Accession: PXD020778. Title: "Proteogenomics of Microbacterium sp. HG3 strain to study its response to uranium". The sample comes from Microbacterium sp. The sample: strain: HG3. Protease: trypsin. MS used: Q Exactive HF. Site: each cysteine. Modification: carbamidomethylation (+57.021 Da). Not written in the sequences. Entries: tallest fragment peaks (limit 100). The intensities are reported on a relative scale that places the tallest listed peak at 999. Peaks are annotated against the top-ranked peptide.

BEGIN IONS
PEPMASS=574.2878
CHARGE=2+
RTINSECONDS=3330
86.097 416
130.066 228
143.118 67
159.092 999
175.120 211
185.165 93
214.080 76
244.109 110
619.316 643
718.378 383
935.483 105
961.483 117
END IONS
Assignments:
| m/z | ion |
|---|---|
| 159.092 | imm(W) |
| 175.120 | y1 |
| 244.109 | b2 |
| 619.316 | y7 |
| 718.378 | y8 |
| 961.483 | y10 |
Peptide matches:
1) WGWVGTAAGSR [very strong, 99%]
Calculated monoisotopic mass: 1146.5570 Da
Mass error: +3.5 ppm
Share of listed intensity explained: 71%
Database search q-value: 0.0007
Order not fixed by the main ion series: G5-S10